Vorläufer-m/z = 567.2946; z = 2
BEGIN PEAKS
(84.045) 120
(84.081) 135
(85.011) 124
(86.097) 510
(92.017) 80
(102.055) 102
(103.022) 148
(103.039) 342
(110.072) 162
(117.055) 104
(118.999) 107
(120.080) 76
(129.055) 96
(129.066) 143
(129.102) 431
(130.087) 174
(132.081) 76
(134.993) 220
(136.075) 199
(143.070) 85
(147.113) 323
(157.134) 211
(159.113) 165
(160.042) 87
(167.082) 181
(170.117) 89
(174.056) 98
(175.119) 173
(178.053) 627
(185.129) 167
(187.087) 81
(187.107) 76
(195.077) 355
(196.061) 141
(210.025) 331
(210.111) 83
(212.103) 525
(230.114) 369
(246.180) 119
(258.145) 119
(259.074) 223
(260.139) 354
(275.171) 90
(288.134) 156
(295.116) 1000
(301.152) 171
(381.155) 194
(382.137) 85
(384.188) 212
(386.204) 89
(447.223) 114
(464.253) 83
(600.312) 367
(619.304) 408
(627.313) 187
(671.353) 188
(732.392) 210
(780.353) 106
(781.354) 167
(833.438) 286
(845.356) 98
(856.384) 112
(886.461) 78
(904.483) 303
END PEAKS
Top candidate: [+43.0058]-SVATISQEQK - 85%
Formula: C46H80N14O19
Theoretical neutral mass: 1132.5724 Da
Precursor mass error: +2.0 ppm
Bonds covered: 6 of 9
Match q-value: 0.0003
Measured neutral mass: 1132.575 Da
Stretches of unproven order: S1-V2, S6-E8
Marked peaks:
147.113 y1
275.171 y2
619.304 y5
732.392 y6
833.438 y7
904.483 y8
230.114 b2
301.152 b3
129.102 y1-H2O
130.087 y1-NH3
258.145 y2-NH3
386.204 y3-H2O
886.461 y8-H2O
212.103 b2-H2O
384.188 b4-H2O
84.045 immonium E-H2O
84.081 immonium K-NH3
86.097 immonium L/I
102.055 immonium E

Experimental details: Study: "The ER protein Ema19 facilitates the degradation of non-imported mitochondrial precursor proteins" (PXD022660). Species listed for the study: Chlamydomonas reinhardtii and Saccharomyces cerevisiae. The sample: material: cell lysate; medium: full medium with 2% glucose; extract: GFP-Trap co-immunoprecipitation, on-bead tryptic digest. Cleaved with trypsin. Instrument of acquisition: Q Exactive HF. Fragment m/z values are singly charged equivalents where a charge could be assigned, and as recorded otherwise.